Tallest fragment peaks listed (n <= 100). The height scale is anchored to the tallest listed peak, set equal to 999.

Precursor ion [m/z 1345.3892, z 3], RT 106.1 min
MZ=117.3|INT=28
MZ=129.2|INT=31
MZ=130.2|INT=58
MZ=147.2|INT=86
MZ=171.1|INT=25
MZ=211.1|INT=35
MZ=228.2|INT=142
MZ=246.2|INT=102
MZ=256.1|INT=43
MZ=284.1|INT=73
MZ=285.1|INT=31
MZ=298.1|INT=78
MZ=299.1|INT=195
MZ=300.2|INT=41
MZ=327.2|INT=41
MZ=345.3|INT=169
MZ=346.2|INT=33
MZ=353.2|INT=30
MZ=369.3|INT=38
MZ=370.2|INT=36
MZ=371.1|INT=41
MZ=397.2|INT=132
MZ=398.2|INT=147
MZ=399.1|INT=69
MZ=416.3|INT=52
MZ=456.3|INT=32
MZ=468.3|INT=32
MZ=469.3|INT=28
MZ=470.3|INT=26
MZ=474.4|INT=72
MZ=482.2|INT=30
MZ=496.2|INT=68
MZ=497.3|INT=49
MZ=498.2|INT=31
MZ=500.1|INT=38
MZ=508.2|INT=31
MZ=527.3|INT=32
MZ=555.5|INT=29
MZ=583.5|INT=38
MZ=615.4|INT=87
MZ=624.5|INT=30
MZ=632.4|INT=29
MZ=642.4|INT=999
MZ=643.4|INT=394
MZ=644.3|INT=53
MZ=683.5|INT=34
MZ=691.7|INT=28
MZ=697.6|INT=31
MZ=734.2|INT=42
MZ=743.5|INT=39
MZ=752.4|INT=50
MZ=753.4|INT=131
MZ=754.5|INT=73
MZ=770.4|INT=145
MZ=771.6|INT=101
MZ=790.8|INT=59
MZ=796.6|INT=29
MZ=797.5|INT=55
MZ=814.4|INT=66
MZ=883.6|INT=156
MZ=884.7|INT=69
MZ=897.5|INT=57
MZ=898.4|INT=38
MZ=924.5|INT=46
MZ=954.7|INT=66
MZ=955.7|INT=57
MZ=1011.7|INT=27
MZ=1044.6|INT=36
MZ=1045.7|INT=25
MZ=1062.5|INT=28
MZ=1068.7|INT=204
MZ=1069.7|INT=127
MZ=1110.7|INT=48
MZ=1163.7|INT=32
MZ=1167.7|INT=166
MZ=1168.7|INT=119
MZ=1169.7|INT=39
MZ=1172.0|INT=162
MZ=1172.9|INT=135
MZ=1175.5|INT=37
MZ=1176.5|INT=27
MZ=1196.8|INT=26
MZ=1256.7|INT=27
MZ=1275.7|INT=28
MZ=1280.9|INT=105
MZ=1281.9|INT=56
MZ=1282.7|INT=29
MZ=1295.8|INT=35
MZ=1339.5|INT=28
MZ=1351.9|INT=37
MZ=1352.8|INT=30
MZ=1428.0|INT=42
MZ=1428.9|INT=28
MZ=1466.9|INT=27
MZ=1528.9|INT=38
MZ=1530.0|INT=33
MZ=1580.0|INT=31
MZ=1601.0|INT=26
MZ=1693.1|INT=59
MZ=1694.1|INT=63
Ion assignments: y1 147.2, b2-NH3 211.1, b2 228.2, y2 246.2, b3 299.1, y3 345.3, b4 398.2, y4-H2O 456.3, y4 474.4, y6 642.4, y6 iso1 643.4, b7 683.5, y7-H2O 752.4, y7-NH3 753.4, y7-NH3 iso1 754.5, y7 770.4, b8 796.6, y8 883.6, y8 iso1 884.7, b9 924.5, y9 954.7, y10 1068.7, y10 iso1 1069.7, b11 1110.7, y11 1167.7, y11 iso1 1168.7, y21^2+ 1172.0, y12 1280.9, y12 iso1 1281.9, b13 1351.9, b13 iso1 1352.8, b14 1466.9, y14 1528.9, y14 iso1 1530.0, b15 1580.0, b16 1693.1, b16 iso1 1694.1
First choice: VQAVVGELQGEKIDIIPWSEDQATFIVNALQPAEVVK
Reliability: firm
Mods: none | Precursor error: +1.1 ppm | Bonds covered: 23 of 36 | Organism: Methylorubrum extorquens | Observed mass: 4033.146 Da

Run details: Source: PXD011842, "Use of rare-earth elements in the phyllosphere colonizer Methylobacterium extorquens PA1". The sample was taken from Methylorubrum extorquens PA1. Conditions of this sample: strain: PA1; material: bacterial cells. Proteolysis: trypsin. Recorded with HCD fragmentation (instrument: Orbitrap Fusion). Low-resolution MS/MS; allow 0.5 m/z on fragment masses.